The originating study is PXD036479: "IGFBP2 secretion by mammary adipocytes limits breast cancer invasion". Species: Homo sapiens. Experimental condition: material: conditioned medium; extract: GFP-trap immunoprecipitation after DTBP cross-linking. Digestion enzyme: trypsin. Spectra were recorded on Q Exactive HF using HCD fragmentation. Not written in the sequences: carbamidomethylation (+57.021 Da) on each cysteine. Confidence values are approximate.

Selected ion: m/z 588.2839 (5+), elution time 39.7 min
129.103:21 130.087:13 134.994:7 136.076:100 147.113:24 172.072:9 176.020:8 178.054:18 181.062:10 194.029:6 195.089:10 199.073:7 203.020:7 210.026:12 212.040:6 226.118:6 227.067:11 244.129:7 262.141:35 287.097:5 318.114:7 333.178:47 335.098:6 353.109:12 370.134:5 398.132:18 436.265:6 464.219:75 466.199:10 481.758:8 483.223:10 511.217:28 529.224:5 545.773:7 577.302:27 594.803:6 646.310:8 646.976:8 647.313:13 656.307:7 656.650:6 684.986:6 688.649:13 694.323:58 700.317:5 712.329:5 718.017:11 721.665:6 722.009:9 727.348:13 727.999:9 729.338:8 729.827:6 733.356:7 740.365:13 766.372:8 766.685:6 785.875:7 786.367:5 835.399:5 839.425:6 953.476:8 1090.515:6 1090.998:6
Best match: EDGNILGHKLEYNYNSHNVYIMADK
How sure: 90%
PTMs: none
Formula: C129H193N35O42S
Explained intensity: 59%
From protein: Green fluorescent protein (GFP, P42212)
Organism: Aequorea victoria
Measured neutral mass: 2936.383 Da
Order not shown by the fragments: E1-I5, L6-Y14, N15-S16
Identified fragments:
* 129.103 = y1-H2O+
* 130.087 = y1-NH3+
* 136.076 = immonium Y
* 147.113 = y1+
* 172.072 = GN internal
* 195.089 = GH internal
* 227.067 = b2-H2O+
* 244.129 = y2-H2O+
* 262.141 = y2+
* 287.097 = DGN internal
* 318.114 = MAD internal
* 333.178 = y3+
* 398.132 = b4-H2O+
* 436.265 = LGHK internal
* 464.219 = y4+
* 511.217 = b5-H2O+
* 529.224 = b5+
* 545.773 = y9++
* 577.302 = y5+
* 594.803 = b11-H2O++
* 646.310 = y11++
* 700.317 = b18+++
* 733.356 = b19+++
* 740.365 = y6+
* 839.425 = y7+
* 953.476 = y8+
* 1090.998 = b19-NH3++